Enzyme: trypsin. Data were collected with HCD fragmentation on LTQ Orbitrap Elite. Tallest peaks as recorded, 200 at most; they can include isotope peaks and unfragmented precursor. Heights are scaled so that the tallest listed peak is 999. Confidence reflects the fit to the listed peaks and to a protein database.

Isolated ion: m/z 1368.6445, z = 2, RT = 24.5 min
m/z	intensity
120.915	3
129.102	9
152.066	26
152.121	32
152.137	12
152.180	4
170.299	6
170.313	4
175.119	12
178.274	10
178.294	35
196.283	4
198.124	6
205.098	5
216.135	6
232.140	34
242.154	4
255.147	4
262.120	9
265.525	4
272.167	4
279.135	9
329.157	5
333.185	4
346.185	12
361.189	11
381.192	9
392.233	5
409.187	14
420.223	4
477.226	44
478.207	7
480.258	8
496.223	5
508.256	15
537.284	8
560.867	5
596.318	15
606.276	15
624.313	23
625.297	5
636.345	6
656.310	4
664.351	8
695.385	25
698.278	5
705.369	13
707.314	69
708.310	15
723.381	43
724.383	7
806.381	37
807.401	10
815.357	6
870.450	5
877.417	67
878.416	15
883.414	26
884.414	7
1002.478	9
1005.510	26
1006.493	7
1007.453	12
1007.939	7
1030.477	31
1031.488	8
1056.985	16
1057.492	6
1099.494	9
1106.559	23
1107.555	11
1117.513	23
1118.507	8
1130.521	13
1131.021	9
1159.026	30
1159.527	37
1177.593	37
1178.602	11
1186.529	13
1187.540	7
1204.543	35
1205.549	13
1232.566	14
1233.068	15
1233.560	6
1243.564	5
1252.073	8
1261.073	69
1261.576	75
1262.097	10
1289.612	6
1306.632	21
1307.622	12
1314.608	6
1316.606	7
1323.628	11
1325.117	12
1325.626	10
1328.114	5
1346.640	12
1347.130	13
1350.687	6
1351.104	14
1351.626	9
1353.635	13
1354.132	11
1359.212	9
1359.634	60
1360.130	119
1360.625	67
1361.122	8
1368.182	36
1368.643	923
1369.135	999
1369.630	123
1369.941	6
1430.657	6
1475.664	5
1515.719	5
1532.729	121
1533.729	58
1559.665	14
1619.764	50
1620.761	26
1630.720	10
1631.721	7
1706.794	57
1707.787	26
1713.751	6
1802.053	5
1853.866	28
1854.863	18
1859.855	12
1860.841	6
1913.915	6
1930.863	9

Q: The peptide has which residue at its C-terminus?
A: Arginine, R.

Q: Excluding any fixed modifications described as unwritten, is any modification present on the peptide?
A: Yes, list carbamidomethylation on C8.

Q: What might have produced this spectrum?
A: SKGFGFVC(cam)FSSPEEATKAVTEMNGR
Reliability: confident

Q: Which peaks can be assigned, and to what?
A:
175.12 → y1
198.12 → b2-H2O
205.10 → int(GF)
216.14 → b2
232.14 → y2
255.15 → b3-H2O
262.12 → int(GFG)
329.16 → y3-NH3
346.19 → y3
409.19 → int(GFGF)
420.22 → b4
477.23 → y4
596.32 → a6
624.31 → b6
695.39 → a7
705.37 → b7-H2O
707.31 → y6
723.38 → b7
724.38 → b7 13C
806.38 → y7
877.42 → y8
878.42 → y8 13C
883.41 → b8
884.41 → b8 13C
1002.48 → a9
1005.51 → y9
1006.49 → b19-H2O++
1007.45 → y18++
1030.48 → b9
1031.49 → b9 13C
1056.99 → y19++
1057.49 → y19++ 13C
1099.49 → b10-H2O
1106.56 → y10
1107.56 → y10 13C
1117.51 → b10
1118.51 → b10 13C
1130.52 → b21++
1131.02 → b21++ 13C
1159.03 → y21++
1159.53 → y21++ 13C
1177.59 → y11
1178.60 → y11 13C
1186.53 → b11-H2O
1187.54 → b11-H2O 13C
1204.54 → b11
1205.55 → b11 13C
1232.57 → y22++
1233.07 → y22++ 13C
1233.56 → y22++ 13C2
1252.07 → y23-H2O++
1261.07 → y23++
1261.58 → y23++ 13C
1289.61 → y12-NH3
1306.63 → y12
1316.61 → y24-NH3++
1325.12 → y24++
1325.63 → y24++ 13C
1359.63 → precursor-H2O++
1360.13 → precursor-NH3++
1360.63 → precursor-NH3++ 13C
1361.12 → precursor-NH3++ 13C2
1368.64 → precursor++
1369.14 → precursor++ 13C
1369.63 → precursor++ 13C2
1430.66 → b13
1515.72 → y14-NH3
1532.73 → y14
1533.73 → y14 13C
1559.67 → b14
1619.76 → y15
1620.76 → y15 13C
1630.72 → b15
1631.72 → b15 13C
1706.79 → y16
1707.79 → y16 13C
1713.75 → b16-H2O
1853.87 → y17
1854.86 → y17 13C
1859.86 → b17